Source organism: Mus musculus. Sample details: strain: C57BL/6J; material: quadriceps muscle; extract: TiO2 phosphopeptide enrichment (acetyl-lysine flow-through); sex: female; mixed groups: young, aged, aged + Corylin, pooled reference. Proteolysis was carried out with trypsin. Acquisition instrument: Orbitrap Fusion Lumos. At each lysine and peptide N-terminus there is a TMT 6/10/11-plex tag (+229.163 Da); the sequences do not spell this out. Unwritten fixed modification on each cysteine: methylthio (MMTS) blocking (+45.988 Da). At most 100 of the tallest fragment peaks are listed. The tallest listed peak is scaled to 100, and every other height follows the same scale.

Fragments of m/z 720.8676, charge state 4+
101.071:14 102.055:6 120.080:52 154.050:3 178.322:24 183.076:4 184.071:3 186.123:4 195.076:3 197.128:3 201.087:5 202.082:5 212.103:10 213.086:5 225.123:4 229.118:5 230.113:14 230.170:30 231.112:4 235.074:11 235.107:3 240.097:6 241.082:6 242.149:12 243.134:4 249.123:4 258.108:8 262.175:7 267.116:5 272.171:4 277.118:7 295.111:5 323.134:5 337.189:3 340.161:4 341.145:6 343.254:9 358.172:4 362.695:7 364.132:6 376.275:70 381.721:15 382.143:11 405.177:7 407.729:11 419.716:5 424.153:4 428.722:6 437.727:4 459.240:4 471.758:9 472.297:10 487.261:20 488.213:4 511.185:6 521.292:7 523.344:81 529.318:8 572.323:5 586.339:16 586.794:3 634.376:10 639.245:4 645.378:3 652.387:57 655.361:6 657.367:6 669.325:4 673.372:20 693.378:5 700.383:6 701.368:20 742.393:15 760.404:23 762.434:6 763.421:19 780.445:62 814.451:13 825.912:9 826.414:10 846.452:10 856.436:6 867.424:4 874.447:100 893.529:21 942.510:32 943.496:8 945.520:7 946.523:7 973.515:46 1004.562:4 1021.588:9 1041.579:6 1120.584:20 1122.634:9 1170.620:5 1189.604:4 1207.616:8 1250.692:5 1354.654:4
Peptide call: IEGGSSNVFSM[+15.9949]FEQTQIQEFK
Confidence in the match: 0.99
Modifications: oxidation on M11; Theoretical neutral mass: 2879.4417 Da; Matched intensity: 75%; Bond coverage: 19 of 20; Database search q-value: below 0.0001
Fragment matches:
b7: 874.447
y2: 523.344
y1: 376.275
y4: 780.445
y3: 652.387
imm F: 120.080
b8: 973.515
whole tag: 230.170
b6: 760.404
y5: 893.529
b5: 673.372
b9: 1120.584
y4-NH3: 763.421
b4: 586.339
y4-H2O 2+: 381.721
b6-H2O: 742.393
int. QT: 230.113
imm Q: 101.071
int. QI: 242.149
int. FSM[+15.9949]: 382.143
int. SM[+15.9949]: 235.074
b2: 472.297
a7: 846.452
y3-H2O: 634.376
int. QT-H2O: 212.103
b1: 343.254
y7: 1122.634
y6: 1021.588
int. EQ: 258.108
b3: 529.318
b10: 1207.616
int. FEQ: 405.177
a8 13C: 946.523
a8: 945.520
y2 2+: 262.175
int. FE: 277.118
b5-H2O: 655.361
b7-H2O: 856.436
y4-H2O: 762.434
int. SM[+15.9949]FE: 511.185
imm E: 102.055
int. EQ-H2O: 240.097
int. FSM[+15.9949]-H2O: 364.132
int. SN: 202.082
int. M[+15.9949]F: 295.111
int. M[+15.9949]F-CO: 267.116
y8: 1250.692
int. M[+15.9949]FE: 424.153
int. FE-CO: 249.123
b10-H2O: 1189.604
y6-NH3: 1004.562
int. QTQ-H2O: 340.161
int. QTQ: 358.172
b11: 1354.654
int. FS: 235.107
int. SN-H2O: 184.071
a5: 645.378